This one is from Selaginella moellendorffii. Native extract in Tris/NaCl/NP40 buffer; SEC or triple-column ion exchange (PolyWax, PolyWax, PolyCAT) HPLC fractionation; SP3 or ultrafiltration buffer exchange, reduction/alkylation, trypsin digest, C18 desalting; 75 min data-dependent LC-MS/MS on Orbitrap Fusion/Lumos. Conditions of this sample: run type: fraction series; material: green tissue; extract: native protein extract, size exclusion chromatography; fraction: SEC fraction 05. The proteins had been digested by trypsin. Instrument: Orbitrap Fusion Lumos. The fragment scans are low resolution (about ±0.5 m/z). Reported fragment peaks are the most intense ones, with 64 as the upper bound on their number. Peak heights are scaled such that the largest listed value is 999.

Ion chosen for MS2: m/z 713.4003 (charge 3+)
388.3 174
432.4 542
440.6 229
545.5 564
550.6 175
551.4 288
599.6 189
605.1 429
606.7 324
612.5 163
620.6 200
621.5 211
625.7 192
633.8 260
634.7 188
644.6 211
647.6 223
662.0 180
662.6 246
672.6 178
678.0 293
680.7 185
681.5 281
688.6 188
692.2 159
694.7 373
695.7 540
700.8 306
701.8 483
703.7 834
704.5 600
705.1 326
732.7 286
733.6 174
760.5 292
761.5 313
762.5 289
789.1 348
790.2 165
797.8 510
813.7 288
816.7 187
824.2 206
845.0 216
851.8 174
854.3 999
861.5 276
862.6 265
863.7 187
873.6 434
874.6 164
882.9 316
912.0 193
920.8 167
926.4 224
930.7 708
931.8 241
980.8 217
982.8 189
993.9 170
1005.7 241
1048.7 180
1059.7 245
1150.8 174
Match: AVKPVVTGVEVEGGDGVIGSIR
ID confidence: 99%
Mods: none | Theoretical neutral mass: 2137.1743 Da | Cleavages seen: 14 of 21 | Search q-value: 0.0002 | Observed mass: 2137.179 Da | Order not shown by the fragments: A1-K3, P4-T7, G8-V9, G16-V17
Explained peaks: 432.4 y4, 545.5 y5, 605.1 b12²⁺, 633.8 b13²⁺, 644.6 y6 or y13²⁺, 662.0 b14²⁺, 695.7 b7, 701.8 y7, 797.8 b17²⁺, 816.7 y8, 851.8 b9, 854.3 b18²⁺, 873.6 y9, 874.6 y9+i, 882.9 b19²⁺, 920.8 y19²⁺, 926.4 b20²⁺, 930.7 y10, 931.8 y10+i, 980.8 b10, 982.8 b21²⁺, 1059.7 y11